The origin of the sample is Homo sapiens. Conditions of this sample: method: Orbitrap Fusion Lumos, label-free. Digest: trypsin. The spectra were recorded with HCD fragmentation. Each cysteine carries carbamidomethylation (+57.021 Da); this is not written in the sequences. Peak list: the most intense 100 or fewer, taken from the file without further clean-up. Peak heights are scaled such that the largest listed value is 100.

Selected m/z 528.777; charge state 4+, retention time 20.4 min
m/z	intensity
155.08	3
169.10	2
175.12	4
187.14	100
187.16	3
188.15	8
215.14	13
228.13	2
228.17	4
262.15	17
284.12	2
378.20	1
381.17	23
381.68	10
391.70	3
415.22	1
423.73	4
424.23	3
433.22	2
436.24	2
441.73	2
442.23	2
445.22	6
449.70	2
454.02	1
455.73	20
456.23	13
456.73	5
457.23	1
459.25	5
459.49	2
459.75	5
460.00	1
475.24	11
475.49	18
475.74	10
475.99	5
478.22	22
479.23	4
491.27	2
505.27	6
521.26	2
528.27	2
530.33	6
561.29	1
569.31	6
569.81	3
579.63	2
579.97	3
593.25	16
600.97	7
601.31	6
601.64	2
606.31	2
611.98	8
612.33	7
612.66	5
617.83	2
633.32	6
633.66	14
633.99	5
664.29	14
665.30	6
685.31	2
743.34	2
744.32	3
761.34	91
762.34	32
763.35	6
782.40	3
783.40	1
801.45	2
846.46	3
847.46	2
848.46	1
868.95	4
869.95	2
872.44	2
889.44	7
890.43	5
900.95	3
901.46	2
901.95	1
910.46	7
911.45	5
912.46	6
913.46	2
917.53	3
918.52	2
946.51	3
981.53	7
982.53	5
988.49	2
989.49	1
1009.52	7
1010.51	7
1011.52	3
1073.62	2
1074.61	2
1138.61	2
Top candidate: TLPGM[+15.9949]NRPIQVKPADSESR
Probability correct: 99%
Chemical formula: C88H150N28O30S; Monoisotopic mass: 2111.0793 Da; Share of listed intensity explained: 67%; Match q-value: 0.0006; Observed mass: 2111.079 Da
Fragment matches:
* 175.12 = y1 +R
* 262.15 = y2 +S
* 478.22 = y4 +SE
* 593.25 = y5 +D
* 664.29 = y6 +A
* 761.34 = y7 +P
* 381.17 = y7++
* 889.44 = y8 +K
* 445.22 = y8++
* 988.49 = y9 +V
* 872.44 = y15++
* 900.95 = y16++ +G
* 600.97 = y16+++
* 633.32 = y17+++ +P
* 475.24 = y17++++
* 215.14 = b2 +TL
* 442.23 = b8++
* 743.34 = y7-H2O
* 868.95 = y16-CH4SO++
* 433.22 = b8-H2O++
* 187.14 = a2
* 155.08 = internal PG
* 169.10 = internal PA
* 228.13 = internal QV
* 228.17 = internal VK
* 284.12 = internal PAD
* 188.15 = a2 isotope
* 381.68 = y7++ isotope
* 475.49 = y17++++ isotope
* 475.74 = y17++++ 2nd isotope
* 475.99 = y17++++ 3rd isotope
* 479.23 = y4 isotope
* 601.31 = y16+++ isotope
* 601.64 = y16+++ 2nd isotope
* 665.30 = y6 isotope
* 762.34 = y7 isotope
* 763.35 = y7 2nd isotope
* 901.46 = y16++ isotope
* 901.95 = y16++ 2nd isotope
* 989.49 = y9 isotope